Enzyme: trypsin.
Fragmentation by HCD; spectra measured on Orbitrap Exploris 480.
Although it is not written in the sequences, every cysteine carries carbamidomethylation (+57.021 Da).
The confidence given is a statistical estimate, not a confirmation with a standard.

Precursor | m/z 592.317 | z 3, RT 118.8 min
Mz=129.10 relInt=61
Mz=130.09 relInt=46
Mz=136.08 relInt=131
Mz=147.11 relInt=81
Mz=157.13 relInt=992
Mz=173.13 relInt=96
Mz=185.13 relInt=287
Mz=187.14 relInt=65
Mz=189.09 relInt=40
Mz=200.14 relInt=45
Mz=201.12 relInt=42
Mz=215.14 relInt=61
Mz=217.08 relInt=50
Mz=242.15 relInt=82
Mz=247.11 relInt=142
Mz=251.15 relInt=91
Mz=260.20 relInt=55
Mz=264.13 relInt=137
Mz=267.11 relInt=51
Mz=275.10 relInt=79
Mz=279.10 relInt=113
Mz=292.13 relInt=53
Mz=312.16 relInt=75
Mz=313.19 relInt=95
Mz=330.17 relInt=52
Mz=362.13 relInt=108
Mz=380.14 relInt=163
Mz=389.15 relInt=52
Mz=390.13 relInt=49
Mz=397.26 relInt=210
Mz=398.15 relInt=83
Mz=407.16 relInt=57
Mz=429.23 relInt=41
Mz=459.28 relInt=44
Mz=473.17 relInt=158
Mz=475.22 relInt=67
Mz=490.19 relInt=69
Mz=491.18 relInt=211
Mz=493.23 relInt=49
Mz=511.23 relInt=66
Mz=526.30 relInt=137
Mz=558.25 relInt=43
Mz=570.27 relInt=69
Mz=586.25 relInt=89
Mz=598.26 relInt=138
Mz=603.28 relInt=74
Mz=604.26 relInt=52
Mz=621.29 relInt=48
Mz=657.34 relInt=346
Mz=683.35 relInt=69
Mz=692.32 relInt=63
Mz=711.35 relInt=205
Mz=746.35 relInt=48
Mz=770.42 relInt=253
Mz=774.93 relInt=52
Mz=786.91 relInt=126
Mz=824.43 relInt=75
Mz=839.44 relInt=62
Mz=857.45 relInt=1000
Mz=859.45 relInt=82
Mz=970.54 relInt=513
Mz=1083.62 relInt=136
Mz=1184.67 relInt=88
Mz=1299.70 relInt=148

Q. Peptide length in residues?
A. Residue count: 15.

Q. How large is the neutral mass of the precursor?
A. Neutral mass = 3 × (m/z − 1.00728) = 1773.929 Da.

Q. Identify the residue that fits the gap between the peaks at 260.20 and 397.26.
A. The residue matching the gap of 137.06 is histidine (H), residue mass 137.06.

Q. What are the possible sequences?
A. ALQYDTLISLMEHLK - almost certain

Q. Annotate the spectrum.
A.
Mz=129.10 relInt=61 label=y1-H2O+
Mz=130.09 relInt=46 label=y1-NH3+
Mz=136.08 relInt=131 label=immonium Y
Mz=147.11 relInt=81 label=y1+
Mz=157.13 relInt=992 label=a2+
Mz=173.13 relInt=96 label=IS-CO internal
Mz=185.13 relInt=287 label=b2+
Mz=187.14 relInt=65 label=TL-CO internal
Mz=189.09 relInt=40 label=DT-CO internal
Mz=200.14 relInt=45 label=unknown
Mz=201.12 relInt=42 label=IS internal
Mz=215.14 relInt=61 label=TL internal
Mz=217.08 relInt=50 label=DT internal
Mz=242.15 relInt=82 label=LQ internal
Mz=247.11 relInt=142 label=unknown
Mz=251.15 relInt=91 label=HL internal
Mz=260.20 relInt=55 label=y2+
Mz=264.13 relInt=137 label=QY-CO internal
Mz=267.11 relInt=51 label=EH internal
Mz=275.10 relInt=79 label=unknown
Mz=279.10 relInt=113 label=YD internal
Mz=292.13 relInt=53 label=QY internal
Mz=312.16 relInt=75 label=DTL-H2O internal
Mz=313.19 relInt=95 label=b3+
Mz=330.17 relInt=52 label=DTL internal
Mz=362.13 relInt=108 label=YDT-H2O internal
Mz=380.14 relInt=163 label=YDT internal
Mz=389.15 relInt=52 label=unknown
Mz=390.13 relInt=49 label=unknown
Mz=397.26 relInt=210 label=y3+
Mz=398.15 relInt=83 label=MEH internal
Mz=407.16 relInt=57 label=QYD internal
Mz=429.23 relInt=41 label=y7++
Mz=459.28 relInt=44 label=unknown
Mz=473.17 relInt=158 label=unknown
Mz=475.22 relInt=67 label=unknown
Mz=490.19 relInt=69 label=unknown
Mz=491.18 relInt=211 label=unknown
Mz=493.23 relInt=49 label=YDTL internal
Mz=511.23 relInt=66 label=LMEH internal
Mz=526.30 relInt=137 label=y4+
Mz=558.25 relInt=43 label=unknown
Mz=570.27 relInt=69 label=unknown
Mz=586.25 relInt=89 label=unknown
Mz=598.26 relInt=138 label=unknown
Mz=603.28 relInt=74 label=unknown
Mz=604.26 relInt=52 label=unknown
Mz=621.29 relInt=48 label=unknown
Mz=657.34 relInt=346 label=y5+
Mz=683.35 relInt=69 label=unknown
Mz=692.32 relInt=63 label=b6+
Mz=711.35 relInt=205 label=unknown
Mz=746.35 relInt=48 label=unknown
Mz=770.42 relInt=253 label=y6+
Mz=774.93 relInt=52 label=unknown
Mz=786.91 relInt=126 label=y13-H2O++
Mz=824.43 relInt=75 label=unknown
Mz=839.44 relInt=62 label=y7-H2O+
Mz=857.45 relInt=1000 label=y7+
Mz=859.45 relInt=82 label=unknown
Mz=970.54 relInt=513 label=y8+
Mz=1083.62 relInt=136 label=y9+
Mz=1184.67 relInt=88 label=y10+
Mz=1299.70 relInt=148 label=y11+

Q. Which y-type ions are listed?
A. y1, y2, y3, y4, y5, y6, y7, y8, y9, y10 and y11.